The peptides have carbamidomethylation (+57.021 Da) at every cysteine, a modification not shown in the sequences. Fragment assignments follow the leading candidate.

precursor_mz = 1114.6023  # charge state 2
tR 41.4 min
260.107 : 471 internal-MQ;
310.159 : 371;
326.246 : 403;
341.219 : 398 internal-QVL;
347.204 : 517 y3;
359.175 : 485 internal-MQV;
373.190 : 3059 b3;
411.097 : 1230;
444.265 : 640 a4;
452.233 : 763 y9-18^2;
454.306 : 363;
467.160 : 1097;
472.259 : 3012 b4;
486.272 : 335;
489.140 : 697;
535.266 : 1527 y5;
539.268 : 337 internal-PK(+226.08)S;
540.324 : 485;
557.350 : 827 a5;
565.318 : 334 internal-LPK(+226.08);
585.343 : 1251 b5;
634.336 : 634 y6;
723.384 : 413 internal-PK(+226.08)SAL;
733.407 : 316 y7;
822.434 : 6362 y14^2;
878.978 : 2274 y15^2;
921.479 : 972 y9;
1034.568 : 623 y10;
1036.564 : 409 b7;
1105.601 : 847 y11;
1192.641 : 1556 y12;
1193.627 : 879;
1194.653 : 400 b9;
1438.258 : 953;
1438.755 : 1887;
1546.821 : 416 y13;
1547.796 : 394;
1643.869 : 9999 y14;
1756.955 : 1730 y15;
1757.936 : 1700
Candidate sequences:
* LMQVLPK(+226.08)SALSTVVGMATR [probable]
Mods: biotinylation on K7
Formula: C97H170N26O27S3
Backbone bonds with an ion: 12 of 18
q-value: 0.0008
Precursor neutral mass: 2227.190 Da
Order not shown by the fragments: L1-Q3, S11-T12, G15-M16, A17-R19

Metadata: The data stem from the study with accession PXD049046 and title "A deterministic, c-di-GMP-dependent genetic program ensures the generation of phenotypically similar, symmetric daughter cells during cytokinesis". Derived from Myxococcus xanthus. The study asks how the diguanylate cyclase DmxA is recruited to the cell division site in Myxococcus xanthus and how its cytokinesis-timed c-di-GMP burst yields phenotypically similar daughter cells. Proximity labelling with miniTurbo-tagged baits (DmxA, FtsK) versus an sfGFP-miniTurbo control was used in cephalexin-treated cells to find divisome partners. For digestion, trypsin was used. Mass spectrometer: Orbitrap Exploris 480. Fragmentation method: HCD.